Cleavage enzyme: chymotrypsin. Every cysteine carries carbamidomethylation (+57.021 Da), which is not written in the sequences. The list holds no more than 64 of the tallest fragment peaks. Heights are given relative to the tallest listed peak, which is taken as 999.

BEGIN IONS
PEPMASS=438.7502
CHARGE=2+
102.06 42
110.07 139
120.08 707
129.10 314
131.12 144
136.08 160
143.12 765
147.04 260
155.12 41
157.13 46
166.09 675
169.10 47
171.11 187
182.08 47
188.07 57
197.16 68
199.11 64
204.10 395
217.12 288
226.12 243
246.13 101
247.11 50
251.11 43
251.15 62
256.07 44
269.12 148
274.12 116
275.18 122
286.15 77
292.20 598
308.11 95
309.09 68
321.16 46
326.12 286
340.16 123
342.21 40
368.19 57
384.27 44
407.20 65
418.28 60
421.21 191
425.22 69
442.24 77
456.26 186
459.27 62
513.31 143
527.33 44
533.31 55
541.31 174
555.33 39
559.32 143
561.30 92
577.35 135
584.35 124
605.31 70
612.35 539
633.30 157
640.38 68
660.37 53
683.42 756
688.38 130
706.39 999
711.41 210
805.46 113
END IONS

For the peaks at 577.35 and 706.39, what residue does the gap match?
The gap amounts to 129.04; the matching residue is glutamate (E) at residue mass 129.04.

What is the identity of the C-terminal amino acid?
F (phenylalanine).

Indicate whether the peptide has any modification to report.
No, none.

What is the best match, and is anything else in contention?
AVERVGVF
Confidence: secure

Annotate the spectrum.
706.39 (y6) | 143.12 (a2) | 683.42 (a7) | 120.08 (Imm-F) | 166.09 (y1) | 612.35 (b6) | 711.41 (b7) | 171.11 (b2) | 456.26 (b4) | 577.35 (y5) | 688.38 (y6-H2O) | 584.35 (a6) | 805.46 (y7) | 286.15 (internal ER) | 442.24 (internal ERVG) | 527.33 (a5) | 102.06 (Imm-E) | 555.33 (b5)